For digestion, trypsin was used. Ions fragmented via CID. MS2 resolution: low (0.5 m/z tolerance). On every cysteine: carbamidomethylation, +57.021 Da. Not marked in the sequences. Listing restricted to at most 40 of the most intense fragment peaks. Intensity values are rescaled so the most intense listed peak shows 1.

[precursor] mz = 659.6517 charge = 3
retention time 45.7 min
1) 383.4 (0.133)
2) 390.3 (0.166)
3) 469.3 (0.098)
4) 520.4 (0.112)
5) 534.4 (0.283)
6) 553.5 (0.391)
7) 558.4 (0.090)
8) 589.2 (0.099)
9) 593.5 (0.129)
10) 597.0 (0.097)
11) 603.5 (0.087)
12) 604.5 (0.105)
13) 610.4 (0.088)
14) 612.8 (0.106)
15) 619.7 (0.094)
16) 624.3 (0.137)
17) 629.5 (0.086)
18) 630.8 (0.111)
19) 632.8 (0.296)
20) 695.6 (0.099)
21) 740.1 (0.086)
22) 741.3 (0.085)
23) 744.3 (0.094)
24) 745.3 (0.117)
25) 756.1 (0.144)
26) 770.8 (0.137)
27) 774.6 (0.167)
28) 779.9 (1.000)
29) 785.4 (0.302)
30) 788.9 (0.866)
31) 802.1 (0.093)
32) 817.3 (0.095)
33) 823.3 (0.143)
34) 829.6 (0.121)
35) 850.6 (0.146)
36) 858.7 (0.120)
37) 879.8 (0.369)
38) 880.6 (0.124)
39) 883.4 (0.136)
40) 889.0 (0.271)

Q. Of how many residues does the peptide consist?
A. Length: 18 residues.

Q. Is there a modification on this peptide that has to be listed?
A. The answer is no.

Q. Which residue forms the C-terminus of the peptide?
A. Arginine, R.

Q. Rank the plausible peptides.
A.
1) TVTVPMYSSQTQTYGASR [high, 99%]

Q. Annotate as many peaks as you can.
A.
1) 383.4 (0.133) [b4-H2O]
2) 390.3 (0.166) [y4]
3) 469.3 (0.098) [unknown]
4) 520.4 (0.112) [unknown]
5) 534.4 (0.283) [unknown]
6) 553.5 (0.391) [y5]
7) 558.4 (0.090) [unknown]
8) 589.2 (0.099) [unknown]
9) 593.5 (0.129) [y11^2]
10) 597.0 (0.097) [unknown]
11) 603.5 (0.087) [unknown]
12) 604.5 (0.105) [unknown]
13) 610.4 (0.088) [unknown]
14) 612.8 (0.106) [unknown]
15) 619.7 (0.094) [unknown]
16) 624.3 (0.137) [unknown]
17) 629.5 (0.086) [b6]
18) 630.8 (0.111) [unknown]
19) 632.8 (0.296) [unknown]
20) 695.6 (0.099) [unknown]
21) 740.1 (0.086) [unknown]
22) 741.3 (0.085) [unknown]
23) 744.3 (0.094) [unknown]
24) 745.3 (0.117) [unknown]
25) 756.1 (0.144) [unknown]
26) 770.8 (0.137) [unknown]
27) 774.6 (0.167) [unknown]
28) 779.9 (1.000) [unknown]
29) 785.4 (0.302) [b14-H2O^2]
30) 788.9 (0.866) [y14^2]
31) 802.1 (0.093) [unknown]
32) 817.3 (0.095) [unknown]
33) 823.3 (0.143) [b15^2]
34) 829.6 (0.121) [unknown]
35) 850.6 (0.146) [unknown]
36) 858.7 (0.120) [b16^2]
37) 879.8 (0.369) [unknown]
38) 880.6 (0.124) [unknown]
39) 883.4 (0.136) [y8]
40) 889.0 (0.271) [y16^2]

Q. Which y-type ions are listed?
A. y4, y5, y8, y11, y14 and y16.

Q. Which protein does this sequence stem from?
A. Isoform 7 of Potassium voltage-gated channel subfamily KQT member 2 (Kcnq2, Q9Z351-7, Mus musculus), residues 366 to 383; number of other genes with the same peptide: 6.